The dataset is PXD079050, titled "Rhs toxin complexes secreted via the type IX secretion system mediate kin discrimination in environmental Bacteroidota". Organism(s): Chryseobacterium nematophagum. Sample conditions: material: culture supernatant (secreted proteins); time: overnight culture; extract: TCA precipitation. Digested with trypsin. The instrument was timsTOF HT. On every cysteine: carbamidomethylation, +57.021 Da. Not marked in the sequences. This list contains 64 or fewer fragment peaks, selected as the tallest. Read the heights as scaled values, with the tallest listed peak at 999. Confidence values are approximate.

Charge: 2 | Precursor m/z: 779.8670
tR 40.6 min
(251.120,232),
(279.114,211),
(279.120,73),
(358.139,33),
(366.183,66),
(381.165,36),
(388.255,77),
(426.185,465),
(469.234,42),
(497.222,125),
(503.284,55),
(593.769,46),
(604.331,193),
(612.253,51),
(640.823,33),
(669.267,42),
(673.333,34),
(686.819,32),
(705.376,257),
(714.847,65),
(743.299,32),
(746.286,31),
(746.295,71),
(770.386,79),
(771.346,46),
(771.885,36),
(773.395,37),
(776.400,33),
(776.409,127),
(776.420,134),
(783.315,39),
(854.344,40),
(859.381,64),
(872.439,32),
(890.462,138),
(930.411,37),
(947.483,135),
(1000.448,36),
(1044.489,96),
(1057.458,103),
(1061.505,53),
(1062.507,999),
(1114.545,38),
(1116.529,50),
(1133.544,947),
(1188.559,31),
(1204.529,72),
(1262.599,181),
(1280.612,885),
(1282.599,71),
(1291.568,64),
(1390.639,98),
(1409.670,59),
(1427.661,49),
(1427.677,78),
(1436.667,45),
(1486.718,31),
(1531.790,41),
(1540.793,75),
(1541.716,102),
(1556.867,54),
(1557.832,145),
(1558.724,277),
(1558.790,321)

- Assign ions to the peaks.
  388.255	y(4)
503.284	y(5) +D
604.331	y(6) +T
705.376	y(7) +T
776.420	y(8) +A
890.462	y(9) +N
947.483	y(10) +G
1062.507	y(11) +N(deam)
1133.544	y(12) +A
1280.612	y(13) +F
1427.677	y(14) +F
279.114	b(2) +MF
426.185	b(3) +F
497.222	b(4) +A
612.253	b(5) +N(deam)
669.267	b(6) +G
783.315	b(7) +N
854.344	b(8) +A
872.439	y(9)-H2O
1044.489	y(11)-H2O
1116.529	y(12)-NH3
1262.599	y(13)-H2O
1409.670	y(14)-H2O
251.120	a(2)
771.346	precursor-NH3 2+
1558.724	precursor
358.139	int(AN(deam)GN)
366.183	int(FFA)

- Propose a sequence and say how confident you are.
  1) MFFAN(deam)GNATTDAIGK (prob. 0.99)

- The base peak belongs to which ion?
  m/z 1062.507 is identified as y(11), representing the last 11 residues (NGNATTDAIGK), charge 1+.

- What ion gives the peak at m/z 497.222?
  The peak at m/z 497.222 is b(4): the first 4 residues (MFFA), charge 1+.

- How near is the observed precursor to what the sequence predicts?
  We calculate m/z 779.8639, so the error is +3.9 ppm.